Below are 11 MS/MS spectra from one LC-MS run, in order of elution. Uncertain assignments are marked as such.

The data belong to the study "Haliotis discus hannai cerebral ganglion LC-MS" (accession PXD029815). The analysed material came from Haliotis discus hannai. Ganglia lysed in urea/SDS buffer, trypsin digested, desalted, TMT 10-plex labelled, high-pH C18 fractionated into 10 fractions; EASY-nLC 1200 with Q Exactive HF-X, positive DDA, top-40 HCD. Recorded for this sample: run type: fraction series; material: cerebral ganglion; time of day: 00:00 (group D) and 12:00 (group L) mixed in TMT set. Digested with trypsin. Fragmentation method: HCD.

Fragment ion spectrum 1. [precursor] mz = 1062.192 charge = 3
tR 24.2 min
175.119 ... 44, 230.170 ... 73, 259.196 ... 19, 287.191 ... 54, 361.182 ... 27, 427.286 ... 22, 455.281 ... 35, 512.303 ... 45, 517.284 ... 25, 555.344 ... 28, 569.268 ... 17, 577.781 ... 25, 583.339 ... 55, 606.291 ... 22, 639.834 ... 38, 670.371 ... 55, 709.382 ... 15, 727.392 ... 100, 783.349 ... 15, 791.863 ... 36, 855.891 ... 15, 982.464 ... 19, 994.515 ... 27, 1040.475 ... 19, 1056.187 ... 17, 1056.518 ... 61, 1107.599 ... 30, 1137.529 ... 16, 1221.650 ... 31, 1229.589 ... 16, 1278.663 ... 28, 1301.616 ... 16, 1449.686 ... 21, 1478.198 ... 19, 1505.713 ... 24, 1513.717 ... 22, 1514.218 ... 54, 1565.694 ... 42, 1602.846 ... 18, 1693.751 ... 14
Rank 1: [TMT6plex]-GPAGASGPP[Oxidation]GLNGPVGAP[Oxidation]GNSGPP[Oxidation]GPSGERGER
Probability: 0.65
Observed mass: 3183.554 Da
Annotated peaks:
175.12 y1
230.17 cleaved tag
259.20 a1
287.19 b1
361.18 y3
427.29 a3
455.28 b3
512.30 b4
517.28 y4
555.34 a5
569.27 y11-17^2+
577.78 y11^2+
583.34 b5
606.29 y12^2+
670.37 b6
709.38 b7-18
727.39 b7
783.35 y16-17^2+
791.86 y16^2+
855.89 y18^2+
982.46 y21^2+
994.52 b10
1040.48 y10-17
1056.19 p-18^3+
1056.52 p-17^3+
1107.60 b11
1137.53 y11-17
1221.65 b12
1229.59 y26^2+
1278.66 b13
1301.62 y28^2+
1449.69 y32^2+
1505.71 b32^2+
1565.69 y16-17
1602.85 b17
1693.75 y18-17

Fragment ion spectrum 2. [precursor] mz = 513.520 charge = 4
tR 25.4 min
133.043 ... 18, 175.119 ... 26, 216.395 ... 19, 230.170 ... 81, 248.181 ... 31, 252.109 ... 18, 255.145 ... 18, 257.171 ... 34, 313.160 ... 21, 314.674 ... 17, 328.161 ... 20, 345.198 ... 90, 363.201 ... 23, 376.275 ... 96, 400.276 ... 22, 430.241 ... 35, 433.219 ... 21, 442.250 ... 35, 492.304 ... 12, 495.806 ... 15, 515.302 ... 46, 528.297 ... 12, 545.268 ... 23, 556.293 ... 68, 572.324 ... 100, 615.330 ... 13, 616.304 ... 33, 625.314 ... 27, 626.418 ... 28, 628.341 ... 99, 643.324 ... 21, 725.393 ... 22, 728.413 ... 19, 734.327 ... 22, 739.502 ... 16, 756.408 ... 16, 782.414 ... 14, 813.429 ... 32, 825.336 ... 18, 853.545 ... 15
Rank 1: [TMT6plex]-DPNSADC[Carbamidomethyl]AHNLIHK[TMT6plex] selected as M+1
Probability: 0.99
Modified residues: a TMT 6/10/11-plex tag on the N-terminus, carbamidomethylation on C7 and a TMT 6/10/11-plex tag on K14; Elemental formula: C81[13C]8H142N24[15N]2O27S; Observed mass: 2050.051 Da (M+1 peak)
Annotated peaks:
133.04 C(cam) immonium
230.17 cleaved tag
257.17 y2^2+
345.20 b1
376.28 y1
442.25 b2
495.81 y6^2+
528.30 a3
556.29 b3
615.33 a4
625.31 b4-18
626.42 y3
643.32 b4
739.50 y4
853.55 y5

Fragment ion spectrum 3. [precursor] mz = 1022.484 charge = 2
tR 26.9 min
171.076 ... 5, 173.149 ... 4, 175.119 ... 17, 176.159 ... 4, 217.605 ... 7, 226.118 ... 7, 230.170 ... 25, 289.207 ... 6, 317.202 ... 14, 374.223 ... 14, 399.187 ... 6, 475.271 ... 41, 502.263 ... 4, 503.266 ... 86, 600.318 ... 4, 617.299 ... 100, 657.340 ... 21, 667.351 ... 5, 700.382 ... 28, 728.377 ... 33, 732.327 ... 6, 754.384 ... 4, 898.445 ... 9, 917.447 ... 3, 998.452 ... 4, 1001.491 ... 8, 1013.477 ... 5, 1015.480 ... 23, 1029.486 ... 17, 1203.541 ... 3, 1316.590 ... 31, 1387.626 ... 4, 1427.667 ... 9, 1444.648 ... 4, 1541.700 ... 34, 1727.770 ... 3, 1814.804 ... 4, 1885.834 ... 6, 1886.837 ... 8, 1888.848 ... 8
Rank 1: [TMT6plex]-SGEPGAP[Oxidation]GMP[Oxidation]GLDGAQGER
Probability: 0.75
Observed mass: 2042.953 Da
Annotated peaks:
171.08 int P[Oxidation]G
175.12 y1
226.12 int PGA
230.17 cleaved tag
289.21 a1
317.20 b1
374.22 b2
399.19 int P[Oxidation]GLD
475.27 a3
503.27 b3
600.32 b4
617.30 y6
657.34 b5
700.38 a6
728.38 b6
732.33 y7
898.45 b8
998.45 y10-17
1001.49 a9
1013.48 p-18^2+
1015.48 y10
1029.49 b9
1203.54 y12
1316.59 y13
1387.63 y14
1427.67 b13
1444.65 y15
1541.70 y16
1727.77 y18

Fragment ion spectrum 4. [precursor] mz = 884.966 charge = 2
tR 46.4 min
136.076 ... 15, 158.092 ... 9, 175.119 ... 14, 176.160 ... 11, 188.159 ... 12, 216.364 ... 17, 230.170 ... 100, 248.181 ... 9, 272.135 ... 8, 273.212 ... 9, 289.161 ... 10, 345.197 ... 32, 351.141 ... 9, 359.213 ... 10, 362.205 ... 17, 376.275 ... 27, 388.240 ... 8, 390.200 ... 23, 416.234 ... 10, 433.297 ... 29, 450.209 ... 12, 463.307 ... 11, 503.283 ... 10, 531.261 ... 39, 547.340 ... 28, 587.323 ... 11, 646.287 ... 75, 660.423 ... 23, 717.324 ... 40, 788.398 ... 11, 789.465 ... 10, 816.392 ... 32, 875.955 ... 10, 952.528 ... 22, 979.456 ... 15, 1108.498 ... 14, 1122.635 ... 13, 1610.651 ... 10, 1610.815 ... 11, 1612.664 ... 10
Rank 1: [TMT6plex]-DADTVEMC[Carbamidomethyl]GALK[TMT6plex] selected as M+1
Probability: 0.25
Observed mass: 1767.917 Da (M+1 peak)
Annotated peaks:
230.17 cleaved tag
345.20 b1
376.28 y1
388.24 a2
416.23 b2
531.26 b3
875.96 p-17^2+

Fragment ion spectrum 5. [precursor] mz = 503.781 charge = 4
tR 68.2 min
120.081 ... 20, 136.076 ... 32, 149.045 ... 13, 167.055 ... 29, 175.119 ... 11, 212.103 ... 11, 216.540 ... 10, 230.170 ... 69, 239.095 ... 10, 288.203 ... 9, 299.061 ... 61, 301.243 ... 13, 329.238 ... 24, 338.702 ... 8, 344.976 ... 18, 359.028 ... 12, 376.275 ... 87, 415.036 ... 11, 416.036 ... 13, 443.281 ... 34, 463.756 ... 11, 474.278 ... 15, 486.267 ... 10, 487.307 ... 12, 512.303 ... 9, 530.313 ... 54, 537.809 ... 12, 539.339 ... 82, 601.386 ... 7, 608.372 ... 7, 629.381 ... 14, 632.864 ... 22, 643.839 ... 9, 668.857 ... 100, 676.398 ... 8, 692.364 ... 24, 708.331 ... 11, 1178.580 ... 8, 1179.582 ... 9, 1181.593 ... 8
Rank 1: [TMT6plex]-VNSVPNIVFDHYK[TMT6plex] + a sodium ion in place of a proton (+21.982 Da) (site open)
Probability: 0.90
Observed mass: 2011.095 Da
Annotated peaks:
120.08 F immonium
136.08 Y immonium
212.10 int PN
230.17 cleaved tag
301.24 a1
329.24 b1
338.70 y3^2+
376.28 y1
443.28 b2
512.30 b3-18
530.31 b3
539.34 y2
601.39 a4
629.38 b4
643.84 y8^2+
676.40 y3
692.36 y9^2+
708.33 int PNIVFD[Cation:Na]

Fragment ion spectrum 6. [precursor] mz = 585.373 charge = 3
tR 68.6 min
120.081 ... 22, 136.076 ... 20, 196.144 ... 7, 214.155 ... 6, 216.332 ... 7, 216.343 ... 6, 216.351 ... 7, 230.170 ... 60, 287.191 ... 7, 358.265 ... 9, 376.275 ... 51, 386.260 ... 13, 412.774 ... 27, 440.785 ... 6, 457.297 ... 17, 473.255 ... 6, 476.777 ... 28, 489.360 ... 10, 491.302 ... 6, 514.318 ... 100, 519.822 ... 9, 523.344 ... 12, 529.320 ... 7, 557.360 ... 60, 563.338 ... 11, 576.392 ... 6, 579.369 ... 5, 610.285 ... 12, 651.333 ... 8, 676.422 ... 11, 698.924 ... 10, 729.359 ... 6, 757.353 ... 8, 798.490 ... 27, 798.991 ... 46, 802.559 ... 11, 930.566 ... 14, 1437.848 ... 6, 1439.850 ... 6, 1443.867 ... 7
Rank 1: [TMT6plex]-K[TMT6plex]EVDLLSLK[TMT6plex] with a sodium ion in place of a proton (+21.982 Da); the site is not settled
Probability: 0.90
Observed mass: 1753.097 Da
Annotated peaks:
230.17 cleaved tag
358.27 y1-18
376.28 y1
476.78 b4^2+
489.36 y2
519.82 y7^2+
576.39 y3
579.37 p-18^3+
802.56 y5

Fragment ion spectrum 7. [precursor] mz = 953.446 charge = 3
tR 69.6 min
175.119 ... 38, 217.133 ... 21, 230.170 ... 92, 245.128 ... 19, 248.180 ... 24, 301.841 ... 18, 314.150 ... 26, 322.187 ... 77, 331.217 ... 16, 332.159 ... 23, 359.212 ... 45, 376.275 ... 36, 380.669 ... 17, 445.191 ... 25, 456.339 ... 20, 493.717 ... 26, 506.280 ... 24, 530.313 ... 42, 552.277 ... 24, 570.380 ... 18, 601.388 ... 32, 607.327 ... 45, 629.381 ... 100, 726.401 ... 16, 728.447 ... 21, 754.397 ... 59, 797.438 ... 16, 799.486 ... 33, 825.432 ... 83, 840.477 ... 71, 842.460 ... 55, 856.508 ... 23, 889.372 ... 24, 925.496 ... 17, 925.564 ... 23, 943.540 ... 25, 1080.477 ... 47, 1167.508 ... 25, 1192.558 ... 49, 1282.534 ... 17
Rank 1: [TMT6plex]-HMM[Oxidation]DEPLAPFSYPSVNQDEFTR selected as M+2
Probability: 0.50
Alternative assignments: [TMT6plex]-HM[Oxidation]MDEPLAPFSYPSVNQDEFTR selected as M+2 [0.30]; [TMT6plex]-H[Oxidation]MMDEPLAPFSYPSVNQDEFTR selected as M+2 [0.05]
The site of the modification is ambiguous.
Observed mass: 2857.316 Da (M+2 peak)
Annotated peaks for the first candidate:
175.12 y1
230.17 cleaved tag
314.15 b3-18^2+
380.67 b4^2+
445.19 b5^2+
493.72 b6^2+
552.28 y4
889.37 b5
1192.56 y10

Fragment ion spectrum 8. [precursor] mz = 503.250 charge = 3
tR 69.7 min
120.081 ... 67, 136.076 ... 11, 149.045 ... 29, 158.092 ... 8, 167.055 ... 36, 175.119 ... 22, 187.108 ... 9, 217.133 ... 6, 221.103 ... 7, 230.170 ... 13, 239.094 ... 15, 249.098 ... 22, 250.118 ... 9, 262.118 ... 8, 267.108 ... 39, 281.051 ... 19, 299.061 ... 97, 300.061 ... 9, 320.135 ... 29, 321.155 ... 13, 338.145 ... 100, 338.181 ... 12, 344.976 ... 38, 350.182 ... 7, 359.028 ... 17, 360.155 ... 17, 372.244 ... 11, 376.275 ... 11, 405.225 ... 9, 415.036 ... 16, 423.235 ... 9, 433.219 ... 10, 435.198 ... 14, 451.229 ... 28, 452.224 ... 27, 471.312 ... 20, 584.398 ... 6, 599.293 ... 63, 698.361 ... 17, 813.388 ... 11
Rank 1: EHAIPFDVFNYR
Probability: 0.99
Modified residues: none; Elemental formula: C71H98N18O19; Observed mass: 1506.728 Da
Annotated peaks:
120.08 F immonium
136.08 Y immonium
158.09 y1-17
175.12 y1
249.10 b2-18
262.12 int FN
267.11 b2
320.14 b3-18
321.16 y2-17
338.15 b3
338.18 y2
360.16 int PFD
423.24 a4
433.22 b4-18
435.20 y3-17
451.23 b4
452.22 y3
599.29 y4
698.36 y5
813.39 y6

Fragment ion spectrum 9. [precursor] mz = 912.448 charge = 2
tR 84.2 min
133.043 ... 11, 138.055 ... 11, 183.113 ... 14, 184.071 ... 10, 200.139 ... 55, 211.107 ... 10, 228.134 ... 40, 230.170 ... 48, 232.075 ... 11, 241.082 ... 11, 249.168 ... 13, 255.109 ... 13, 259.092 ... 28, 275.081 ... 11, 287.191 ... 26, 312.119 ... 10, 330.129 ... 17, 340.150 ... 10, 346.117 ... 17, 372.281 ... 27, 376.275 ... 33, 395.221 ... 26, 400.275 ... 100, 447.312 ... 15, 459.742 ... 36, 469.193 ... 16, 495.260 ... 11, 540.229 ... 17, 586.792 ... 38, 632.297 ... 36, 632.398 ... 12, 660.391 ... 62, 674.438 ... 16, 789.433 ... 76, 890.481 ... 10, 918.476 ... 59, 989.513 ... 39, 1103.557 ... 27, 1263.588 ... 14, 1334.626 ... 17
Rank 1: [TMT6plex]-GLPYEEANC[Carbamidomethyl]AINLM
Probability: 0.99
Modified residues: a TMT 6/10/11-plex tag on the N-terminus and carbamidomethylation on C9; Elemental formula: C76[13C]4H127N18[15N]O25S2; Observed mass: 1822.881 Da
Annotated peaks:
133.04 C(cam) immonium
200.14 int IN-28
228.13 int IN
230.17 cleaved tag
232.08 int C[Carbamidomethyl]A
241.08 int EE-18
259.09 int EE
275.08 int NC[Carbamidomethyl]
287.19 b1
312.12 int EEA-18
330.13 int EEA
346.12 int ANC[Carbamidomethyl]
372.28 a2
400.28 b2
632.40 a4
660.39 b4
789.43 b5
890.48 a6
918.48 b6
989.51 b7
1103.56 b8
1263.59 b9
1334.63 b10

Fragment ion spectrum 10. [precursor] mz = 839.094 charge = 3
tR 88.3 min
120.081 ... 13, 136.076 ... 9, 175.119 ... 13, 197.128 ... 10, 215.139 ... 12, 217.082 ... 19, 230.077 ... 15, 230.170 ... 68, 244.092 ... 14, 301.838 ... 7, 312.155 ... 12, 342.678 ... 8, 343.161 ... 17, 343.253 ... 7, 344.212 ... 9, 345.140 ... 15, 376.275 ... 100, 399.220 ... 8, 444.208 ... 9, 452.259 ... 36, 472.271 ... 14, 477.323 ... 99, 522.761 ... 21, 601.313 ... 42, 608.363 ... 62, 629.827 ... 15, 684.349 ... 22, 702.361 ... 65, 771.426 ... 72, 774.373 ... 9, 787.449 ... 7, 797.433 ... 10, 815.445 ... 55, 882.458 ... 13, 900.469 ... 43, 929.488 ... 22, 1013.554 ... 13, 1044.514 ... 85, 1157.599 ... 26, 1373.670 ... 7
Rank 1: [TMT6plex]-NQETINDLTDQ[Deamidated]LEYMTK[TMT6plex]
Probability: 0.65
Alternative assignments: [TMT6plex]-NQETINDLTDQLEYMTK[TMT6plex] selected as M+1 [0.20]
A deamidated peptide is hard to tell from a heavier isotope of the unmodified one.
Observed mass: 2514.260 Da
Annotated peaks for the first candidate:
136.08 Y immonium
197.13 int TI-18
215.14 int TI
217.08 int TD
230.08 int ND
230.17 cleaved tag
343.16 int IND
344.21 b1
376.28 y1
444.21 int TIND
472.27 b2
477.32 y2
601.31 b3
608.36 y3
684.35 b4-18
702.36 b4
771.43 y4
787.45 a5
797.43 b5-18
815.45 b5
882.46 y5-18
900.47 y5
929.49 b6
1013.55 y6
1044.51 b7
1157.60 b8
1373.67 b10

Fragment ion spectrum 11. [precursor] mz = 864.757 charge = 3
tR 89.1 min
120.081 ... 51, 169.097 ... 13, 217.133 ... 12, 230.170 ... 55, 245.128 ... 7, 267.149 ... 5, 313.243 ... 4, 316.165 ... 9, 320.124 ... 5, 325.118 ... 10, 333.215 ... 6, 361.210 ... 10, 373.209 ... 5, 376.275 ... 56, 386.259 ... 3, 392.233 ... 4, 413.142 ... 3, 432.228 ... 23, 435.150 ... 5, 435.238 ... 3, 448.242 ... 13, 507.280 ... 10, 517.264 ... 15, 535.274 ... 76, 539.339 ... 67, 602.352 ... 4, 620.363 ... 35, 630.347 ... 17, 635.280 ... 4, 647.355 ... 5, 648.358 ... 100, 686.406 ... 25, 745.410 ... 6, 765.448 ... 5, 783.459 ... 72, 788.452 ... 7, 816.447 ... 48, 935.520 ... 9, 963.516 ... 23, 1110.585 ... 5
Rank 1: [TMT6plex]-MSSIPAFFGDDSNN[Ammonia-loss]NPFYK[TMT6plex]
Probability: 0.25
Alternative assignments: [TMT6plex]-MSSIPAFFGDDSN[Ammonia-loss]NNPFYK[TMT6plex] [0.25]; [TMT6plex]-MSSIPAFFGDDSNNN[Ammonia-loss]PFYK[TMT6plex] [0.25]
The site of the modification is ambiguous.
Observed mass: 2591.249 Da
Annotated peaks for the first candidate:
120.08 F immonium
169.10 int PA
217.13 int PF-28
230.17 cleaved tag
245.13 int PF
316.17 int PAF
320.12 int FGD
333.22 a1
361.21 b1
376.28 y1
392.23 y4^2+
413.14 int SNN[Ammonia-loss]N
435.15 int FGDD
448.24 b2
507.28 a3
517.26 b3-18
535.27 b3
539.34 y2
620.36 a4
630.35 b4-18
635.28 int PAFFGD
648.36 b4
686.41 y3
745.41 b5
765.45 y4-18
783.46 y4
788.45 a6
816.45 b6
935.52 a7
963.52 b7
1110.59 b8